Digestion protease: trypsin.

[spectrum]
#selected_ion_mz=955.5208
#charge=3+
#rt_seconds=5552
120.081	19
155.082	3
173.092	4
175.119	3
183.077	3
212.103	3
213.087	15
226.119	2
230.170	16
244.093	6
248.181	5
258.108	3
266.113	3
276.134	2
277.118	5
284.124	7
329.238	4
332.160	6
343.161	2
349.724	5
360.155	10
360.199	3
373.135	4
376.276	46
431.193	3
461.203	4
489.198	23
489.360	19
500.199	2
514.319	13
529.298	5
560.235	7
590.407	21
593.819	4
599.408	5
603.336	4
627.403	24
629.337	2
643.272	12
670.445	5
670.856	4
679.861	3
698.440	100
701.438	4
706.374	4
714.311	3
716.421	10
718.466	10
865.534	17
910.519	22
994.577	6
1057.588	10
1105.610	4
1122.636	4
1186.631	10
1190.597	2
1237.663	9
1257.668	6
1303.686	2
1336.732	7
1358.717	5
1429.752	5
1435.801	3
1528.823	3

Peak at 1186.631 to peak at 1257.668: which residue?
With a residue mass of 71.037, alanine (A) matches the gap of 71.037.

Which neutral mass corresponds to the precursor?
It is 2863.541 Da, since (m/z − 1.00728) × 3 gives that value.

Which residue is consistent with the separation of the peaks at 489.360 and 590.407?
The separation is 101.047, consistent with threonine (T) at residue mass 101.048.

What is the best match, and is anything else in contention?
(tmt)-VGQLAPDFEATAVVDQEFQTIK(tmt)
Probability correct: 99%

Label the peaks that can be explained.
376.276  y1
489.360  y2
590.407  y3
718.466  y4
865.534  y5
994.577  y6
1122.636  y7
1237.663  y8
1336.732  y9
1435.801  y10
329.238  b1
514.319  b3
627.403  b4
698.440  b5
910.519  b7
1057.588  b8
1186.631  b9
1257.668  b10
1358.717  b11
1429.752  b12
1528.823  b13
701.438  y4-NH3
1105.610  y7-NH3
599.408  a4
670.445  a5
155.082  AT-H2O internal
173.092  AT internal
213.087  PD internal
244.093  DQ internal
258.108  QE internal
276.134  FQ internal
277.118  FE internal
284.124  APD internal
343.161  VDQ internal
360.155  PDF internal
373.135  DQE internal
431.193  APDF internal
489.198  PDFE internal
560.235  PDFEA internal
120.081  imm F
230.170  intact tag

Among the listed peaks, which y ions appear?
y1, y2, y3, y4, y5, y6, y7, y8, y9 and y10.